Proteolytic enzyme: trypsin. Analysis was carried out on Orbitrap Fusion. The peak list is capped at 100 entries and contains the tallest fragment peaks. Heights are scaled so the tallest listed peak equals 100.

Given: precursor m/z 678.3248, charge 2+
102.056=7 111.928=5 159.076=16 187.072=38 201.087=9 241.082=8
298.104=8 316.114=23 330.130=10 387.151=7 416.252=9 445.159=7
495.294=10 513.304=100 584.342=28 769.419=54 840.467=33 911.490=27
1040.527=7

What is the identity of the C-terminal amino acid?
Lysine [K].

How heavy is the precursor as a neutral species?
1354.635 Da, where the mass equals 2 times (m/z − 1.00728).

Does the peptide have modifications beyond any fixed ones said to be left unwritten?
No modifications to list.

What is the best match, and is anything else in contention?
DAEEAAGQAPPATK
Reliability: 0.99
Other contenders: none in contention

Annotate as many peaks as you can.
m/z 102.056: imm. E
m/z 159.076: a2
m/z 187.072: b2
m/z 201.087: int AE
m/z 298.104: b3-H2O
m/z 316.114: b3
m/z 330.130: int AEE
m/z 416.252: y4
m/z 445.159: b4
m/z 495.294: y5-H2O
m/z 513.304: y5
m/z 584.342: y6
m/z 769.419: y8
m/z 840.467: y9
m/z 911.490: y10
m/z 1040.527: y11

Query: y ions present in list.
y4, y5, y6, y8, y9, y10 and y11.

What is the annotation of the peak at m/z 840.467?
It is y9 at m/z 840.467: the last 9 residues (AGQAPPATK), charge 1+.